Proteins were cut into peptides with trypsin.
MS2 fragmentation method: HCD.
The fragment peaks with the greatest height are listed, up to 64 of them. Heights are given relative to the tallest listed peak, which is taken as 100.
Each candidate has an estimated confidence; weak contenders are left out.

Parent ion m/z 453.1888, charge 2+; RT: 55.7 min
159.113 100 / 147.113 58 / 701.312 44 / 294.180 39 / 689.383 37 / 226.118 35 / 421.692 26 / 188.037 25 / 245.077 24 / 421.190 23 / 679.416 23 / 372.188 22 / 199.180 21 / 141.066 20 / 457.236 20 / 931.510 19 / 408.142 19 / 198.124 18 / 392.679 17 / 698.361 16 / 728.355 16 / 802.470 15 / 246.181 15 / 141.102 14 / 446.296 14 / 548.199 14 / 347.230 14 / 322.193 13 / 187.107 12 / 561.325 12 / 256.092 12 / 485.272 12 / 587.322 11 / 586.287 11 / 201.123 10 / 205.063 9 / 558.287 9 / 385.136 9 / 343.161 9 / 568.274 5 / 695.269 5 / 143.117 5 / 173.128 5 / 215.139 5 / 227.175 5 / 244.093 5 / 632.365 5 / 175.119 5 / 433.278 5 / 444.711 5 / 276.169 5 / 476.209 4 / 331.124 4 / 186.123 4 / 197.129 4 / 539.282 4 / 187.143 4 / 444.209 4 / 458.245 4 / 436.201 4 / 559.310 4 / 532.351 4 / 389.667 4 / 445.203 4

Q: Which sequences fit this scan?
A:
  GM[Oxidation]DEYFK (99%)

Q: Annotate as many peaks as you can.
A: {"147.113": "y1", "701.312": "y5", "294.180": "y2", "421.190": "prec-CH4SO(2+)", "141.066": "b2-CH4SO", "548.199": "b5-CH4SO", "256.092": "b3-CH4SO", "586.287": "y4", "205.063": "b2", "385.136": "b4-CH4SO", "568.274": "y4-H2O", "695.269": "b6-CH4SO", "276.169": "y2-H2O"}